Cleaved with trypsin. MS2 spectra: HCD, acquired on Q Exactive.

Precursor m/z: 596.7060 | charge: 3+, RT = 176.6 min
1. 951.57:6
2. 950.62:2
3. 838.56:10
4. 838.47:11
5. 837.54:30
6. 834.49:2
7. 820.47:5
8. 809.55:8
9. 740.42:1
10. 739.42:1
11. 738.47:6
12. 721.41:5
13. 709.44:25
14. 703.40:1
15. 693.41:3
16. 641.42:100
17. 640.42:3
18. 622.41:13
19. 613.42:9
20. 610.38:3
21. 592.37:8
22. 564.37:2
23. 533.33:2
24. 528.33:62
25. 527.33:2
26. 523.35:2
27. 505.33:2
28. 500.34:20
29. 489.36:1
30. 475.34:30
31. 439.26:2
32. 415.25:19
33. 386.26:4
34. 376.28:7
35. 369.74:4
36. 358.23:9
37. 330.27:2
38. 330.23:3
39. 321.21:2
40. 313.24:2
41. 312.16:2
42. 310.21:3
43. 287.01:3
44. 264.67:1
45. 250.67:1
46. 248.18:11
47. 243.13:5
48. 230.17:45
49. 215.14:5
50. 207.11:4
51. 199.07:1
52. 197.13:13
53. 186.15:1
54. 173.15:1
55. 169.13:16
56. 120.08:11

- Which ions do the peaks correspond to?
  475.34 = y_2 +K(+229.16)V | 622.41 = y_3 +F | 709.44 = y_4 +S | 951.57 = y_6 +LE | 358.23 = b_1 +(+229.16)-Q | 415.25 = b_2 +G | 528.33 = b_3 +L | 641.42 = b_4 +L | 738.47 = b_5 +P | 837.54 = b_6 +V | 950.62 = b_7 +L | 820.47 = y_5-H2O | 330.23 = a_1 | 500.34 = a_3 | 613.42 = a_4 | 809.55 = a_6 | 169.13 = internal PV-CO | 197.13 = internal PV | 215.14 = internal LE-CO | 243.13 = internal LE | 310.21 = internal LPV | 439.26 = internal PVLE | 505.33 = internal FK(+229.16) | 592.37 = internal SFK(+229.16) | 721.41 = internal ESFK(+229.16) | 120.08 = immonium F | 230.17 = tag ion

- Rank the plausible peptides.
  (+229.16)-QGLLPVLESFK(+229.16)V (99%)

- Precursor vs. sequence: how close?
  Computed m/z 596.7060, giving 0.0 ppm error.

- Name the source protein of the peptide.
  Apolipoprotein A-I (APOA1, P02647), residues 240 to 251.

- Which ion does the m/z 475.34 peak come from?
  That's y_2 at m/z 475.34, in other words the last 2 residues (KV), charge 1+.